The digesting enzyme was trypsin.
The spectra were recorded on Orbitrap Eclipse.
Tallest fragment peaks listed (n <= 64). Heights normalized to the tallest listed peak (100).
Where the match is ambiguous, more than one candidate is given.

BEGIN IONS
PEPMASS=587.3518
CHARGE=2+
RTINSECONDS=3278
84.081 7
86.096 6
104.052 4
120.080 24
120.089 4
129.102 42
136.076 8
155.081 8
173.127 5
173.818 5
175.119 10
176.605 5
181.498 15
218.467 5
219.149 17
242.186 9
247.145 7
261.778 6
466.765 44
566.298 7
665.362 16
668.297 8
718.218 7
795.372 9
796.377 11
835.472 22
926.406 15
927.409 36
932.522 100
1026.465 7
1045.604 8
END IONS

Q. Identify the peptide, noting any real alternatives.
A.
#1 KLPGIVEYVR, 0.99

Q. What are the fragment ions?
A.
| m/z | ion |
|---|---|
| 84.08 | imm K-NH3 |
| 86.10 | imm L/I |
| 136.08 | imm Y |
| 155.08 | int PG |
| 175.12 | y1 |
| 242.19 | b2 |
| 466.77 | y8 2+ |
| 566.30 | y4 |
| 665.36 | y5 |
| 835.47 | y7 |
| 932.52 | y8 |
| 1045.60 | y9 |

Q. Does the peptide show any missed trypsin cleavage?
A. The count is 1, after K1.

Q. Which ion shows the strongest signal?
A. m/z 932.522 is y8: the last 8 residues (PGIVEYVR), charge 1+.

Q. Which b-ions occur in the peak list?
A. b2.